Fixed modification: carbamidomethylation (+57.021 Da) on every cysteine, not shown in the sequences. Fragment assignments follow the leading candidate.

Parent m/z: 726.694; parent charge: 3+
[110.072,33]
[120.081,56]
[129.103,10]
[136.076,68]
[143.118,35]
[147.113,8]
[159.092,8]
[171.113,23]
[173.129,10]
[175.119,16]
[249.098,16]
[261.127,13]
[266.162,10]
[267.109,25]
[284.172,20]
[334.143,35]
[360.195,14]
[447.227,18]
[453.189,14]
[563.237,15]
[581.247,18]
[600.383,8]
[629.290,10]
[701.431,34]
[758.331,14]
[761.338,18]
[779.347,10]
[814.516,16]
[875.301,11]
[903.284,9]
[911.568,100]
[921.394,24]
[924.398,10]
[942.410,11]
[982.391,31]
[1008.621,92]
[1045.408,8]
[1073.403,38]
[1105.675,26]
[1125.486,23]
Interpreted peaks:
y(1) +R 175.119
y(5) 600.383
y(6) +T 701.431
y(7) +I 814.516
y(8) +P 911.568
y(9) +P 1008.621
y(10) +P 1105.675
b(2) +AV 171.113
b(9) 1073.403
a(2) 143.118
a(9) 1045.408
HE-H2O internal 249.098
HE internal 267.109
imm(H) 110.072
Hits:
#1 AVMETHEDCPPPITVNLVR (confidence 0.90)
Modified residues: only the fixed ones | Chemical formula: C93H152N26O30S2 | Share of listed intensity explained: 49% | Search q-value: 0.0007 | Order taken from the database: A1-V2, M3-C9, V15-V18

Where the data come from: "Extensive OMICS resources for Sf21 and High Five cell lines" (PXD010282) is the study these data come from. Organisms in this study: Spodoptera frugiperda and Trichoplusia ni. Sample conditions: strain: Sf21; material: cells; extract: tryptic peptides, high pH reversed-phase prefractionated; method: MaxQuant Andromeda peak list, HCD FTMS. The proteins were cleaved with trypsin. The software merged each recognised isotope cluster into one peak at charge 1.